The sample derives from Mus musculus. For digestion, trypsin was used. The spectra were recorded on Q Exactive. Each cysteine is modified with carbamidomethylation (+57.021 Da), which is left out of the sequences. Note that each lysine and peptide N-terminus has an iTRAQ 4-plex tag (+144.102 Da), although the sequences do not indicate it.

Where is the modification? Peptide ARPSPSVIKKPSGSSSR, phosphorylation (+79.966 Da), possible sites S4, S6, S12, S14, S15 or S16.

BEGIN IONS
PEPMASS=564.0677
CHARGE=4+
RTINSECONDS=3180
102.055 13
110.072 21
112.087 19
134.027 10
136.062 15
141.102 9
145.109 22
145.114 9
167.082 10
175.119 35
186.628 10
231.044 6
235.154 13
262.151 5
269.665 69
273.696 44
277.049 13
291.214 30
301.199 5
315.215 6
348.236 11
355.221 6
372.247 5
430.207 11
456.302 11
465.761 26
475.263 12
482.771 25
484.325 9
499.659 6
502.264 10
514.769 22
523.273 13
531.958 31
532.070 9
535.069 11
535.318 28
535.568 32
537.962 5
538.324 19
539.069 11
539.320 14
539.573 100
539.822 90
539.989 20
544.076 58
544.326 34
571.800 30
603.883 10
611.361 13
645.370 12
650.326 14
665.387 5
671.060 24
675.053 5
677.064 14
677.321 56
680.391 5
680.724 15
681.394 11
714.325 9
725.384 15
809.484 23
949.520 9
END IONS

The modification sits at S4, so the peptide is ARPS(ph)PSVIKKPSGSSSR. On the basis of y13³⁺ at 539.989 and y13²⁺ at 809.484, the site that fits is S4, not S6. Judged by y13³⁺ at 539.989, y7 at 677.321 and y13²⁺ at 809.484, the fit is to S4 and not to S12. Judged by y13³⁺ at 539.989, y7 at 677.321 and y13²⁺ at 809.484, the fit is to S4 and not to S14.

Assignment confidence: 99%
Assignments:
y1: 175.119
y2: 262.151
y7: 677.321
y8: 949.520
y8²⁺: 475.263
y9²⁺: 611.361
y13²⁺: 809.484
y13³⁺: 539.989
b2: 372.247
b2²⁺: 186.628
b3²⁺: 235.154
b2-NH3: 355.221
b4-H3PO4: 538.324
b4-H3PO4²⁺: 269.665
b9-H3PO4²⁺: 603.883
precursor-H3PO4⁴⁺: 539.573
immonium R-NH3: 112.087
whole tag: 145.109
precursor-H3PO4⁴⁺ M+1: 539.822